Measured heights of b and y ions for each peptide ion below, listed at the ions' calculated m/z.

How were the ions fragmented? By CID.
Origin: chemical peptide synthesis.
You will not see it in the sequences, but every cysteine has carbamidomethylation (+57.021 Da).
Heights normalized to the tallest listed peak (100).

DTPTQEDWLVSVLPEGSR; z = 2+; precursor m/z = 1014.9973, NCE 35
	319.172 / 5 y3
	448.215 / 2 y4
	528.806 / 3 y10++
	545.268 / 88 y5
	658.352 / 100 y6
	672.284 / 3 b6
	757.420 / 12 y7
	787.310 / 2 b7
	844.452 / 83 y8
	906.960 / 52 y16++
	943.521 / 26 y9
	957.484 / 1 y17++
	973.390 / 9 b8
	1056.605 / 12 y10
	1086.474 / 17 b9
	1185.542 / 42 b10
	1242.684 / 6 y11
	1272.574 / 5 b11
	1357.711 / 6 y12
	1371.643 / 14 b12
	1484.727 / 38 b13
	1486.754 / 13 y13

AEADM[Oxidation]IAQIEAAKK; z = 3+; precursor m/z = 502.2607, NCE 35
	201.087 / 13 b2
	272.124 / 2 b3
	417.282 / 1 y4
	429.756 / 3 y8++
	486.298 / 2 y9++
	546.325 / 2 y5
	559.816 / 4 y10++
	617.329 / 13 y11++
	647.271 / 2 b6
	652.848 / 100 y12++
	659.409 / 2 y6
	679.835 / 2 b13++
	717.369 / 14 y13++
	718.308 / 3 b7

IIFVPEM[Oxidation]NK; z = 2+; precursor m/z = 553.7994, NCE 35
	227.175 / 21 b2
	374.244 / 26 b3
	440.715 / 21 y7++
	473.312 / 42 b4
	634.286 / 100 y5
	733.355 / 21 y6
	880.423 / 100 y7

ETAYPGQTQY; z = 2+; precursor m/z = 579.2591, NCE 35
	182.081 / 8 y1
	231.098 / 3 b2
	302.135 / 6 b3
	310.140 / 6 y2
	411.187 / 11 y3
	465.198 / 51 b4
	539.246 / 1 y4
	562.251 / 12 b5
	596.267 / 2 y5
	693.320 / 100 y6
	747.331 / 13 b7
	848.378 / 10 b8
	856.384 / 3 y7
	976.437 / 16 b9

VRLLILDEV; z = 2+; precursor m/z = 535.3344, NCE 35
	247.129 / 8 y2
	256.177 / 5 b2
	354.760 / 2 b6++
	362.156 / 23 y3
	369.261 / 2 b3
	412.274 / 6 b7++
	475.240 / 41 y4
	476.795 / 100 b8++
	482.345 / 24 b4
	485.800 / 2 y8++
	588.324 / 15 y5
	595.429 / 74 b5
	701.408 / 1 y6
	708.513 / 65 b6
	814.492 / 7 y7
	823.540 / 34 b7
	952.583 / 38 b8

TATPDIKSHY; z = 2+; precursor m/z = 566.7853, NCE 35
	173.092 / 5 b2
	182.081 / 3 y1
	274.140 / 15 b3
	319.140 / 2 y2
	381.693 / 8 y6++
	406.172 / 3 y3
	430.219 / 64 y7++
	476.248 / 30 b9++
	480.743 / 100 y8++
	486.219 / 7 b5
	516.261 / 5 y9++
	534.267 / 13 y4
	599.304 / 2 b6
	647.351 / 13 y5
	762.378 / 5 y6
	859.431 / 85 y7
	951.489 / 3 b9
	960.479 / 11 y8

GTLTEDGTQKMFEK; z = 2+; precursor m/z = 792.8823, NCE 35
	276.155 / 1 y2
	373.208 / 2 b4
	423.224 / 2 y3
	502.251 / 4 b5
	516.254 / 1 b10++
	554.264 / 2 y4
	581.774 / 5 b11++
	617.278 / 79 b6
	655.308 / 2 b12++
	657.306 / 2 y11++
	674.299 / 4 b7
	682.359 / 2 y5
	713.848 / 1 y12++
	764.372 / 12 y13++
	775.347 / 26 b8
	903.405 / 1 b9
	911.466 / 6 y7
	968.487 / 100 y8
	1083.514 / 12 y9
	1162.541 / 5 b11
	1309.609 / 4 b12